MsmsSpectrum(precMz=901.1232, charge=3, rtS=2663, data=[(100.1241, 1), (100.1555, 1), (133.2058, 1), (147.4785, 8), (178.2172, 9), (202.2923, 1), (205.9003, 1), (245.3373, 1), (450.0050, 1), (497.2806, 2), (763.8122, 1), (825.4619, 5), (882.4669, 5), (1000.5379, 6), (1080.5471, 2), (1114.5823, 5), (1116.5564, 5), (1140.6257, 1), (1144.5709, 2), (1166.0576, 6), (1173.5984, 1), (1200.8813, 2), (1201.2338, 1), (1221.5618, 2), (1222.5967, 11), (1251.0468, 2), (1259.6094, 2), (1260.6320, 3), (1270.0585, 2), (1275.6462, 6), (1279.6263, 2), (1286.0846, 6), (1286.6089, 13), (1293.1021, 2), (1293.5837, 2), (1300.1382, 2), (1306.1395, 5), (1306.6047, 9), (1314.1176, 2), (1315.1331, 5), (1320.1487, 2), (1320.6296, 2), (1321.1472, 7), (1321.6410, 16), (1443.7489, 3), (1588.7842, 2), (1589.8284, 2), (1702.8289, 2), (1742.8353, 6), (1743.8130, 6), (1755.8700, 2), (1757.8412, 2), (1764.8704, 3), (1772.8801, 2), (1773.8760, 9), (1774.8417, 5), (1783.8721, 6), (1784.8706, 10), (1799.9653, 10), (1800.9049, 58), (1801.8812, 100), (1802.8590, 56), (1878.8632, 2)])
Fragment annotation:
y12	1275.65
z12	1259.61
z15	1588.78
z16	1702.83
z22^2+	1166.06
z23^2+	1222.60
z24^2+	1286.61
c9	1000.54
c10	1114.58
c13	1443.75
c16	1764.87
z4+H	497.28
z11+H	1173.60
z12+H	1260.63
Proposed sequence: LQLDGNQITNLTDSSFGGTNLHSLR
Confidence in the match: 90%
PTMs: none; Chemical formula: C114H185N35O41; Theoretical neutral mass: 2700.3467 Da; Bond coverage: 7 of 24; Observed mass: 2700.348 Da; Stretches of unproven order: D4-T9, L11-D13, S14-F16, G17-R25

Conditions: Experimental condition: run type: standard; material: synthetic tryptic peptide pool. Which instrument and fragmentation? Orbitrap Fusion ETD and ETD. These are synthetic peptides, not a digest.